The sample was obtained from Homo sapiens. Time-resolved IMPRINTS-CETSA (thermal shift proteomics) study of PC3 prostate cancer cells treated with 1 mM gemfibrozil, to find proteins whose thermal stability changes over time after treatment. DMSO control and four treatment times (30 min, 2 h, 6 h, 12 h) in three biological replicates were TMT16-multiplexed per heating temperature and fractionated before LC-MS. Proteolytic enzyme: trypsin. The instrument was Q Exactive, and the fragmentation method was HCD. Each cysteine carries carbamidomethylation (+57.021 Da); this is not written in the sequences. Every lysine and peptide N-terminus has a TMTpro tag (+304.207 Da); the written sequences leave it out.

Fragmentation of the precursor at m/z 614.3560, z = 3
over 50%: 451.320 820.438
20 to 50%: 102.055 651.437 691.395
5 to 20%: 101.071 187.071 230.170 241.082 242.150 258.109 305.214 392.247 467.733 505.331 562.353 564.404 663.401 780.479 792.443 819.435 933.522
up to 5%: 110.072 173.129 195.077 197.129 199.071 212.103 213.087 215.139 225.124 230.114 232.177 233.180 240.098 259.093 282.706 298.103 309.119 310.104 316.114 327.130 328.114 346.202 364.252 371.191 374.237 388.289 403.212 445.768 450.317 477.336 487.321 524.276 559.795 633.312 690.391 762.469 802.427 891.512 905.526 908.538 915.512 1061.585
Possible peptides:
1) SLGEEIQESLK - very strong
PTMs: only the fixed ones; Elemental formula: C68[13C]14H139N15[15N]4O27; Calculated mass: 1840.0439 Da; Precursor mass error: +1.2 ppm; Share of listed intensity explained: 85%; Bond coverage: 10 of 10; Species: Homo sapiens
Annotated peaks: [(101.071, "Q immonium"), (102.055, "E immonium"), (187.071, "int GE"), (230.114, "int QE-CO"), (240.098, "int QE-H2O"), (241.082, "int EE-H2O"), (242.150, "int IQ"), (258.109, "int QE"), (259.093, "int EE"), (282.706, "y(2)++"), (298.103, "int GEE-H2O"), (305.214, "whole tag"), (316.114, "int GEE"), (364.252, "a(1)"), (371.191, "int EIQ"), (392.247, "b(1)"), (445.768, "y(5)-H2O++"), (451.320, "y(1)"), (477.336, "a(2)"), (487.321, "b(2)-H2O"), (505.331, "b(2)"), (562.353, "b(3)"), (564.404, "y(2)"), (651.437, "y(3)"), (663.401, "a(4)"), (691.395, "b(4)"), (762.469, "y(4)-H2O"), (780.479, "y(4)"), (792.443, "a(5)"), (802.427, "b(5)-H2O"), (820.438, "b(5)"), (891.512, "y(5)-NH3"), (905.526, "a(6)"), (908.538, "y(5)"), (915.512, "b(6)-H2O"), (933.522, "b(6)"), (1061.585, "b(7)")]